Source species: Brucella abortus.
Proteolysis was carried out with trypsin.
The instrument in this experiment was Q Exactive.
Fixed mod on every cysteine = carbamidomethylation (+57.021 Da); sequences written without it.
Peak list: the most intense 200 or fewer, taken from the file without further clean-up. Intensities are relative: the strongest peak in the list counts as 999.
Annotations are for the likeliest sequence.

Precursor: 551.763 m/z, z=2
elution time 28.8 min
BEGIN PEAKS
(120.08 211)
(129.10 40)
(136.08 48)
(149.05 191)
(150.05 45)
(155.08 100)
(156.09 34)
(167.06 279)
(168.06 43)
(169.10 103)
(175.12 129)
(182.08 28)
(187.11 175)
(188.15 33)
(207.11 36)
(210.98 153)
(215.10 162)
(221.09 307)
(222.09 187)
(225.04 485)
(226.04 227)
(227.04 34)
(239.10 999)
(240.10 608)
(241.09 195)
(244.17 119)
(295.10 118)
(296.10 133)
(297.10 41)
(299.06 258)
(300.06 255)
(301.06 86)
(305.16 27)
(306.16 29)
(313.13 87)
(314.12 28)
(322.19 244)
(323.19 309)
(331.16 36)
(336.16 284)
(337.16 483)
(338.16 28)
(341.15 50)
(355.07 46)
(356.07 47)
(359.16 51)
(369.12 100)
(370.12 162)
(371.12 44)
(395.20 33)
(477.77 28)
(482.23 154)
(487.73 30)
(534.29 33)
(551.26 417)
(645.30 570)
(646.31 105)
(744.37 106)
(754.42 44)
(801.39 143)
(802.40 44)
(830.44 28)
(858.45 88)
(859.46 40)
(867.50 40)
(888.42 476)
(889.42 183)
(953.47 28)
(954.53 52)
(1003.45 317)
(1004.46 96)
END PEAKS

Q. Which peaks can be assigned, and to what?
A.
175.12  y1+
395.20  y3+
482.23  y4+
645.30  y5+
744.37  y6+
801.39  y7+
888.42  y8+
1003.45  y9+
215.10  b2+
359.16  b4+
341.15  b4-H2O+
136.08  imm. Y
646.31  y5+ M+1
889.42  y8+ M+1
1004.46  y9+ M+1

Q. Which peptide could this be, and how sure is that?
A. VDSGVYSGYR
Confidence: very high

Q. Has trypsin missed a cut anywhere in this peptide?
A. No, none.

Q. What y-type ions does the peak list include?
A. y1, y3, y4, y5, y6, y7, y8 and y9.